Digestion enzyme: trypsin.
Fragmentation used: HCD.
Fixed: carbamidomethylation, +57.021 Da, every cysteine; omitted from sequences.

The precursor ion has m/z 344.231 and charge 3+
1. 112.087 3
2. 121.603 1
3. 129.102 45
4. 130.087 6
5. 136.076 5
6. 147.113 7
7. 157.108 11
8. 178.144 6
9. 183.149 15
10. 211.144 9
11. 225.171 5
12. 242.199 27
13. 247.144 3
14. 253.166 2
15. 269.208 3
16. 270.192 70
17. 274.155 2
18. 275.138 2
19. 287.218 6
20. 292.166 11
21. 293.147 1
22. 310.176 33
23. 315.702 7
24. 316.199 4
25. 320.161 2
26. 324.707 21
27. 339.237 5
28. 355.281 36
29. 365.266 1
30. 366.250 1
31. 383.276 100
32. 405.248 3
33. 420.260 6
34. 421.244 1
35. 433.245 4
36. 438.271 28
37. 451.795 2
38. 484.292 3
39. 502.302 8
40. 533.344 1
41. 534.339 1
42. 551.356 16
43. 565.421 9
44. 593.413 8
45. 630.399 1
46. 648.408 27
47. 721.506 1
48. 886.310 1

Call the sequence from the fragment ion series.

Charge 3+ and m/z 344.231 put the neutral mass of the precursor at 1029.671 Da.

y ladder from the C-terminus, baseline water + proton = 19.018:
y1 147.113: +128.095 = K
y2 310.176: +163.063 = Y
y3 438.271: +128.095 = K
y4 551.356: +113.085 = L/I
y5 648.408: +97.052 = P
From the end of the y ladder to the whole peptide (MH+): 382.27 = an unresolved gap

Take a proton (1.007) as the start and read the b series from the N-terminus:
b2 270.192: +269.185 = a gap that could be L/I + R
b3 383.276: +113.084 = L/I
b5 593.413: +210.137 = a gap that could be L/I + P
b6 721.506: +128.093 = K
From the last b ion to the whole peptide (MH+, less water): 291.16 = a gap that could be K + Y

What the steps support is [gap 269.185]LPLKYK; they leave the rest open. Leu and Ile weigh the same, so both are written L.

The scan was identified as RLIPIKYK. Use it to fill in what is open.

- RL: calculated 269.185, observed 269.185
Its calculated mass is 1029.670 Da, and the precursor gives 1029.671.

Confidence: 0.99
Fragment annotation: Imm-R-NH3 112.09; y1-H2O 129.10; y1-NH3 130.09; Imm-Y 136.08; y1 147.11; int IP-CO 183.15; int IP 211.14; a2 242.20; b2-NH3 253.17; b2 270.19; y2-H2O 292.17; y2-NH3 293.15; y2 310.18; y5++ 324.71; int PIK 339.24; a3 355.28; b3-H2O 365.27; b3-NH3 366.25; b3 383.28; int IKY 405.25; y3-H2O 420.26; y3-NH3 421.24; y3 438.27; int PIKY 502.30; y4-H2O 533.34; y4 551.36; a5 565.42; b5 593.41; y5 648.41; b6 721.51